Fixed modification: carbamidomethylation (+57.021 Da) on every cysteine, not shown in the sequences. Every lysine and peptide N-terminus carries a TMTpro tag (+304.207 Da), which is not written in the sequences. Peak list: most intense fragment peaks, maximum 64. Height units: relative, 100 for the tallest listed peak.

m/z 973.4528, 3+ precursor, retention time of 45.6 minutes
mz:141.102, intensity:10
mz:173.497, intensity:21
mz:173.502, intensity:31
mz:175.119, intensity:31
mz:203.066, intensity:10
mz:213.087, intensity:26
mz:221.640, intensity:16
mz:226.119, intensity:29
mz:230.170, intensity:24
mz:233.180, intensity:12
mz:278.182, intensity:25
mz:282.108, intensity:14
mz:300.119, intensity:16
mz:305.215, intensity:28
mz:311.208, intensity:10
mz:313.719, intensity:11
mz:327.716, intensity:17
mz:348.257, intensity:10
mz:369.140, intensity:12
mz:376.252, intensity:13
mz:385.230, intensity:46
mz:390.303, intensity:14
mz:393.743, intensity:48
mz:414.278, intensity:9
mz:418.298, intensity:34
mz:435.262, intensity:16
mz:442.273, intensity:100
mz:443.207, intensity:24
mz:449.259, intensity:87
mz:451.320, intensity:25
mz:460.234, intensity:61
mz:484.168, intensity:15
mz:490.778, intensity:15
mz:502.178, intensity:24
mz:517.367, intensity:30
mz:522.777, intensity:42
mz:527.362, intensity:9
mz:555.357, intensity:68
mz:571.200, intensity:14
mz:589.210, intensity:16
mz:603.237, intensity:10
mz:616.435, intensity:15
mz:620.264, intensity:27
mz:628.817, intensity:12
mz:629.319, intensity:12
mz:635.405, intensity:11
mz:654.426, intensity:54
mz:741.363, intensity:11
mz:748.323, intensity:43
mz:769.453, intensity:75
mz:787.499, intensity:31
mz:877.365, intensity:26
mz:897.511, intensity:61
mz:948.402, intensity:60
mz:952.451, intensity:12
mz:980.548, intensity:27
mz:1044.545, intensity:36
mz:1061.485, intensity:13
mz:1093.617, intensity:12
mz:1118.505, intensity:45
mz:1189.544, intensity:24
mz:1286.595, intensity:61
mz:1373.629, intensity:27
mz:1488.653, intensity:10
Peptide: HLVDQM(ox)PDSSDSPAGLAEQCPGMR (0.99)
Modifications: oxidation on M6
Elemental formula: C113[13C]7H193N33[15N]2O43S3
Error: +1.3 ppm
Explained intensity: 74%
Backbone bonds with an ion: 19 of 23
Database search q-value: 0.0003
From protein: Cyclin-dependent kinase inhibitor 1B (Cdkn1b, A0ABK0LCD0)
Position in protein: 144-167
Organism: Rattus norvegicus
Order not shown by the fragments: P7-D8, P21-M23
Assignments:
175.119,y1
203.066,internal-DS
213.087,internal-PD
221.640,b1^2+
226.119,internal-PAG
278.182,b2^2+
282.108,internal-PDS-18
300.119,internal-PDS
305.215,tag ion
327.716,b3^2+
385.230,b4^2+
414.278,a1
442.273,b1
443.207,y4-17
449.259,b5^2+
460.234,y4
502.178,internal-PDSSD
522.777,b6^2+
527.362,a2
555.357,b2
589.210,internal-PDSSDS
603.237,y5-17
620.264,y5
628.817,b8^2+
629.319,b8^2+ 13C
654.426,b3
748.323,y6
769.453,b4
877.365,y7
897.511,b5
948.402,y8
980.548,b6-64
1044.545,b6
1061.485,y9
1118.505,y10
1189.544,y11
1286.595,y12
1373.629,y13
1488.653,y14

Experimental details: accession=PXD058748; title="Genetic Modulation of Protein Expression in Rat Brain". Biological source: Rattus norvegicus. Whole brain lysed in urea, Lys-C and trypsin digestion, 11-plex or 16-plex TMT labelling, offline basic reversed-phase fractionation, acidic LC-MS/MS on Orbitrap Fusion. Proteolysis was carried out with trypsin. Run on Orbitrap Fusion, fragmented with HCD.